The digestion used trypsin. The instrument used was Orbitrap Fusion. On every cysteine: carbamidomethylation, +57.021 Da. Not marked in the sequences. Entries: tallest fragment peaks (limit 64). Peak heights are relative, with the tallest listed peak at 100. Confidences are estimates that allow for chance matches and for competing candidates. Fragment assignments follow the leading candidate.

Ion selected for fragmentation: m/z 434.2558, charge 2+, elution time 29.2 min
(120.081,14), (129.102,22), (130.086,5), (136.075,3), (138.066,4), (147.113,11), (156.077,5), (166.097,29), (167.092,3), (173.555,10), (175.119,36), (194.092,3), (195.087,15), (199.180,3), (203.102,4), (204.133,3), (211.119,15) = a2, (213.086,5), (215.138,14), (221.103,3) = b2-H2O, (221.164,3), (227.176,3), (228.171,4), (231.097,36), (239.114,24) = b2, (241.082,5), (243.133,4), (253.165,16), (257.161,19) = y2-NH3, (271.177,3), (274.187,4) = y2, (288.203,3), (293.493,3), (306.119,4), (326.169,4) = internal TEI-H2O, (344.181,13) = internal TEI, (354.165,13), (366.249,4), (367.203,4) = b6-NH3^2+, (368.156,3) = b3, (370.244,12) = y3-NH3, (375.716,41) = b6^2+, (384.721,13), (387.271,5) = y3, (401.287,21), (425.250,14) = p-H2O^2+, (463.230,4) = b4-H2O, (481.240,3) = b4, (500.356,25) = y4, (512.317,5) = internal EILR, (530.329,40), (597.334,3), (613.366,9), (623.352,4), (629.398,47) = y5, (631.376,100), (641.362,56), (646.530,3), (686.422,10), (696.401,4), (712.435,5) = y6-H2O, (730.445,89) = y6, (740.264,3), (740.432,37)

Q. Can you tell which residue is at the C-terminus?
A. That is valine (V).

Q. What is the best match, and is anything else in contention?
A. HTEILRV
Probability: 99%
Lower-ranked matches: none found

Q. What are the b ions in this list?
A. b2, b3, b4 and b6.

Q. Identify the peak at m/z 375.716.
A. Identity of m/z 375.716: b6^2+ - the first 6 residues (HTEILR), charge 2+.

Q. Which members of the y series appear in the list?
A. y2, y3, y4, y5 and y6.

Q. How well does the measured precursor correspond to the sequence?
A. Expected m/z 434.2560; deviation -0.4 ppm.